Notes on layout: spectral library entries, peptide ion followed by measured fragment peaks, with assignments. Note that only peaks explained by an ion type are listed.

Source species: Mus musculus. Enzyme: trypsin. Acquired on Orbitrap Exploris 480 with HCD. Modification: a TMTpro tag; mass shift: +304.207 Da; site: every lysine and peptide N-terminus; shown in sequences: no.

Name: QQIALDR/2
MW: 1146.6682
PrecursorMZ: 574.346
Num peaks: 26
157.11 2 y1-H2O
158.09 9 y1-NH3
175.12 100 y1
272.14 3 y2-H2O
273.12 13 y2-NH3
290.15 4 y2
300.16 3 int. ALD
305.22 4 cleaved tag
313.19 3 int. QIA
386.21 5 y3-NH3
403.23 3 y3
405.28 3 a1
433.28 17 b1
457.24 3 y4-NH3
474.27 7 y4
533.34 4 a2
561.33 39 b2
565.84 2 precursor-NH3++
587.35 7 y5
646.43 4 a3
674.42 21 b3
698.39 4 y6-NH3
715.41 10 y6
745.46 21 b4
858.54 3 b5
973.58 11 b6
Probability correct: 99%

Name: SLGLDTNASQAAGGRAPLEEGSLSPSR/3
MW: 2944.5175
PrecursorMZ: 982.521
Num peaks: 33
175.12 19 y1
305.22 8 cleaved tag
342.18 18 y3-NH3
359.21 14 y3
392.25 17 b1
429.21 6 y4-NH3
446.24 9 y4
505.33 11 b2
562.36 11 b3
675.44 9 b4
703.38 28 y7
790.47 23 b5
832.42 19 y8
852.46 6 b15++
852.96 6 b15++ isotope
891.52 4 b6
961.46 5 y9
976.85 19 precursor-NH3+++
1005.56 5 b7
1070.04 8 y22-NH3++
1076.60 5 b8
1078.54 40 y22++
1079.05 100 y22++ isotope
1171.60 24 y11
1221.11 8 y25++
1221.61 20 y25++ isotope
1242.64 18 y12
1377.70 6 b26-NH3++
1495.76 10 y15-NH3
1566.80 6 y16-NH3
1567.80 8 y16-NH3 isotope
1637.83 5 y17-NH3
1638.83 6 y17-NH3 isotope
Probability correct: 99%

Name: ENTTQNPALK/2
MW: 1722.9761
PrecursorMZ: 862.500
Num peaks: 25
305.22 24 cleaved tag
434.26 27 b1
451.32 81 y1
548.30 19 b2
564.41 35 y2
621.36 9 a3
635.44 6 y3
649.35 20 b3
732.39 6 b4-H2O
732.50 100 y4
750.40 21 b4
846.54 20 y5
850.46 7 a5
851.47 8 a5 isotope
860.45 11 b5-H2O
878.46 27 b5
879.46 28 b5 isotope
964.51 7 a6
975.48 7 b6-NH3
992.50 53 b6
1075.65 6 y7
1089.56 5 b7
1090.56 7 b7 isotope
1160.60 9 b8
1273.68 5 b9
Probability correct: 99%